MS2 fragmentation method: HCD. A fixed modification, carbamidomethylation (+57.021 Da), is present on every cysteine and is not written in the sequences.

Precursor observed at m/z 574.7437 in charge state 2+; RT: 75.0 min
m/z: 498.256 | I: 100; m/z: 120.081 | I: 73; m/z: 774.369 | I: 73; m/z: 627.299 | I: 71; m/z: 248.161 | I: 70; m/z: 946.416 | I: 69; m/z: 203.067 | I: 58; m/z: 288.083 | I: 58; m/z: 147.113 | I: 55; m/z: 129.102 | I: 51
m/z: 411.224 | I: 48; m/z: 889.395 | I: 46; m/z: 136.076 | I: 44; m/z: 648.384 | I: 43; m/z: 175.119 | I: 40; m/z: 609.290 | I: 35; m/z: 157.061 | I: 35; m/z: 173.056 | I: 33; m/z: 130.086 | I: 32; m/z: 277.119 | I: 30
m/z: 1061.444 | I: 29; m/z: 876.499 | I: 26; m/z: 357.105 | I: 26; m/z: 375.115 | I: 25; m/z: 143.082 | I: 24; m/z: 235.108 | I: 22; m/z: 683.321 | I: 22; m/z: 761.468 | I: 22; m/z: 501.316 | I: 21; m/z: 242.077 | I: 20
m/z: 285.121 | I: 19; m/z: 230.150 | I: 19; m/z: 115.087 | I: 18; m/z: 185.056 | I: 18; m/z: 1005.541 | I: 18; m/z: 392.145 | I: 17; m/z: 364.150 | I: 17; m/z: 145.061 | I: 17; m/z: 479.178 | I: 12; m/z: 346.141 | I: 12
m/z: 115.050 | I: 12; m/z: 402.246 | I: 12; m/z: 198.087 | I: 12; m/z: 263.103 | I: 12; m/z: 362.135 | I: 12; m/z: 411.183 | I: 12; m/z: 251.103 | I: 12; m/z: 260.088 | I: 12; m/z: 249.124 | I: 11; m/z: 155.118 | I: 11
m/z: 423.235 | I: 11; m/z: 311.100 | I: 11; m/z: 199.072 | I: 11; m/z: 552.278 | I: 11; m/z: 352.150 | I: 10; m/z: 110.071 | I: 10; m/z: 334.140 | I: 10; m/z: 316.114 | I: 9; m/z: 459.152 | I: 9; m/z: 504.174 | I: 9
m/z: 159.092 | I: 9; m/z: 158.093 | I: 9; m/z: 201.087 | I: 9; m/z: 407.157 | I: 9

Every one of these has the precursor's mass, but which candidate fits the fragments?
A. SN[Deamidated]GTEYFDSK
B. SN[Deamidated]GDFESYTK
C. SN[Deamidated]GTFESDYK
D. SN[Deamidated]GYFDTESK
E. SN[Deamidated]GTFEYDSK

B fits best.

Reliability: near certain, 99%
Assigned peaks: 147.113: y1 | 248.161: y2 | 411.224: y3 | 498.256: y4 | 627.299: y5 | 774.369: y6 | 889.395: y7 | 946.416: y8 | 1061.444: y9 | 203.067: b2 | 260.088: b3 | 375.115: b4 | 129.102: y1-H2O | 130.086: y1-NH3 | 230.150: y2-H2O | 609.290: y5-H2O | 185.056: b2-H2O | 242.077: b3-H2O | 357.105: b4-H2O | 504.174: b5-H2O | 145.061: int N[Deamidated]G-CO | 173.056: int N[Deamidated]G | 235.108: int DF-CO | 249.124: int FE-CO | 251.103: int SY | 263.103: int DF | 277.119: int FE | 288.083: int N[Deamidated]GD | 334.140: int SYT-H2O | 346.141: int FES-H2O | 352.150: int SYT | 364.150: int FES | 392.145: int DFE | 479.178: int DFES | 120.081: immonium F | 136.076: immonium Y